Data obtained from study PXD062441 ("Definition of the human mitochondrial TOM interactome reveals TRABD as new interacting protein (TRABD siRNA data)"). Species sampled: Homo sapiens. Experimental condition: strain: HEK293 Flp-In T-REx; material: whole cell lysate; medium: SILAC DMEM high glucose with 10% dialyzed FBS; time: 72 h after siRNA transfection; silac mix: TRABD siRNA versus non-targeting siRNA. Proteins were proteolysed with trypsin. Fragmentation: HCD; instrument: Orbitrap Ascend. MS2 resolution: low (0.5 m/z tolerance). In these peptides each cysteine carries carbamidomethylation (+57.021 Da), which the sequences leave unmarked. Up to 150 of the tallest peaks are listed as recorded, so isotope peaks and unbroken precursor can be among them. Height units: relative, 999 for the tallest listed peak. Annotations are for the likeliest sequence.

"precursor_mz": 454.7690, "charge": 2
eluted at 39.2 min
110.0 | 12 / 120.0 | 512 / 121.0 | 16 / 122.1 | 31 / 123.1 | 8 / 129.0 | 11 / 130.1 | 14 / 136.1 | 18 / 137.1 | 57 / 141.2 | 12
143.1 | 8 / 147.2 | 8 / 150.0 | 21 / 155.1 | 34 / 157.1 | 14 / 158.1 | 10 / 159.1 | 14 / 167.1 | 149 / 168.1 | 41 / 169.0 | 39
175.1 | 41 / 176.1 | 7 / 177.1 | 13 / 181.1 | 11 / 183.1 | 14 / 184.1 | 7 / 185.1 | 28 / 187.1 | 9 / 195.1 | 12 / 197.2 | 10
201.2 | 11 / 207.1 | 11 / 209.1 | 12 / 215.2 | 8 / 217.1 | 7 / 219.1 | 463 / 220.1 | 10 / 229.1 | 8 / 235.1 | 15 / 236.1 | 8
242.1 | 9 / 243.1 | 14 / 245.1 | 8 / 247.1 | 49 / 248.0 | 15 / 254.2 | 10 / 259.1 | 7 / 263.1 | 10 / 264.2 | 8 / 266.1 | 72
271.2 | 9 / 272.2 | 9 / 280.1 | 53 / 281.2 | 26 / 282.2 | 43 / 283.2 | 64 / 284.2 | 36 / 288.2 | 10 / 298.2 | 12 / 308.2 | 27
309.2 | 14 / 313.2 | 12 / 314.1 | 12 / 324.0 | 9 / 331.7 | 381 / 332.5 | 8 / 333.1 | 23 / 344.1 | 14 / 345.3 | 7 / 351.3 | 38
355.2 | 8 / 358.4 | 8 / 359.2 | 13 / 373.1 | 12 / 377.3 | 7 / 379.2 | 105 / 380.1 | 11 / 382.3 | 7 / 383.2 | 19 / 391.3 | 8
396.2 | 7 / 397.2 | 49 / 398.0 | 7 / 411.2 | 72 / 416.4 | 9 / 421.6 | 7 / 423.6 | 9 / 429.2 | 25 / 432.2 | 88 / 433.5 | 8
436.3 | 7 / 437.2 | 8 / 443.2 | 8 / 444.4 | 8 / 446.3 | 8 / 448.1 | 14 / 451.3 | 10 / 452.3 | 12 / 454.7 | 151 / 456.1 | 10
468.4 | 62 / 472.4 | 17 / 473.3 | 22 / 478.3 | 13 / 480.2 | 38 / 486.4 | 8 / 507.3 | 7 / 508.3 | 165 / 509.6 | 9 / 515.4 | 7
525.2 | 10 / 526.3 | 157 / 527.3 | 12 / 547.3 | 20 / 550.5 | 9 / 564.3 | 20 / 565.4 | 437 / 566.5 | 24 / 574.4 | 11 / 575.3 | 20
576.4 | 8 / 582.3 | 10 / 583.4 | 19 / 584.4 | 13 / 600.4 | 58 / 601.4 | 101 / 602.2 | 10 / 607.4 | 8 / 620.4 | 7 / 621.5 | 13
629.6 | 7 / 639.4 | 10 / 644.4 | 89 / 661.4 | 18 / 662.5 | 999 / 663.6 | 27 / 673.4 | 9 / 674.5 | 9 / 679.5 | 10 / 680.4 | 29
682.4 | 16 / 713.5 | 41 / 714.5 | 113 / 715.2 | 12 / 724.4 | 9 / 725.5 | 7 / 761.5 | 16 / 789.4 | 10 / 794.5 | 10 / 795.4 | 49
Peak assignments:
y6 662.5
a2 219.1
y5 565.4
y6(2+) 331.7
y3-H2O 379.2
y6-H2O 644.4
y2-H2O 266.1
y4 468.4
y1-H2O 137.1
b2 247.1
y3 397.2
y1 155.1
y6 iso1 663.6
y5 iso1 566.5
y5-H2O 547.3
y3-H2O iso1 380.1
y3 iso1 398.0
Top hit: FVPPALEK[Label:13C(6)15N(2)], very high
Monoisotopic mass: 907.5259 Da
Precursor error: -2.6 ppm
Bond coverage: 5 of 7